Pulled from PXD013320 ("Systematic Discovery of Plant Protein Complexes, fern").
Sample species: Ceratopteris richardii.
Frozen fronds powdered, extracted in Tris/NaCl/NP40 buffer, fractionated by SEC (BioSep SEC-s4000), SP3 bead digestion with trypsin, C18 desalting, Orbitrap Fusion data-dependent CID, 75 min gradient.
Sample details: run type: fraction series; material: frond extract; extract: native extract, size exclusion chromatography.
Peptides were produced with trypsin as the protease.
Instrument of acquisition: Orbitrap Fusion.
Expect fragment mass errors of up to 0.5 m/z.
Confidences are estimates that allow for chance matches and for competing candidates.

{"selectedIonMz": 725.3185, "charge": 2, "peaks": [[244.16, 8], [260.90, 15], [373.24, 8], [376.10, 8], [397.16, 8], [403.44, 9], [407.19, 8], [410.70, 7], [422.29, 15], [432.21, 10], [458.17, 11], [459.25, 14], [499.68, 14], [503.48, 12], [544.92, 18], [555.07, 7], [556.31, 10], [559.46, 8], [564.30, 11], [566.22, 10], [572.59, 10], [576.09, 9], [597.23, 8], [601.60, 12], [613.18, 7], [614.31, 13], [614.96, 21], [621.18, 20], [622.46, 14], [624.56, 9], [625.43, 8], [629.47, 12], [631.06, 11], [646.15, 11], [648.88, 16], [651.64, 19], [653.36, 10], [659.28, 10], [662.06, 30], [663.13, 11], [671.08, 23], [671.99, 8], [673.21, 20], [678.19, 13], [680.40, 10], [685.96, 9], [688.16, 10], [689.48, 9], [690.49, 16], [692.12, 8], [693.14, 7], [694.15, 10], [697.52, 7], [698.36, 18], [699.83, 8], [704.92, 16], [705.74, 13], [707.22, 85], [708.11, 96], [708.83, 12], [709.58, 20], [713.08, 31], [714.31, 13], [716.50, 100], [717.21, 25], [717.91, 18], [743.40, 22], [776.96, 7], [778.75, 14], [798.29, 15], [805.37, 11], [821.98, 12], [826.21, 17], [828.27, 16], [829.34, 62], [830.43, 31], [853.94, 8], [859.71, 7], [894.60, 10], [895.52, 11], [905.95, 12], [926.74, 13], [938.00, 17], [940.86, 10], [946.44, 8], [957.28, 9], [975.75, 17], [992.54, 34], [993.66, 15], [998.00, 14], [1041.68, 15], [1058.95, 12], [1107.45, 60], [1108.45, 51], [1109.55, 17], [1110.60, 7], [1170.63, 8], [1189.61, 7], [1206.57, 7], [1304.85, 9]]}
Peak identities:
556.31  y4
671.08  y5
829.34  y7
992.54  y8
1107.45  y9
1206.57  y10
458.17  b5
621.18  b6
708.11  b7
1189.61  y10-NH3
1170.63  b11-H2O
244.16  b3 or y2-H2O
716.50  prec-H2O^2
671.99  y5 M+1
830.43  y7 M+1
993.66  y8 M+1
1108.45  y9 M+1
Suggested sequence: DGAVDYSADFFSR
P(correct): 99%
Not ruled out: none
Precursor mass error: +1.1 ppm; Explained intensity: 33%; Cleavages seen: 7 of 12; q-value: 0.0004; From protein: asparagine--tRNA ligase (KP509_03G038800, A0A8T2V370); Protein positions: 320-332; Species: Ceratopteris richardii; Observed mass: 1448.622 Da; Order not fixed by the main ion series: D1-A3, F10-R13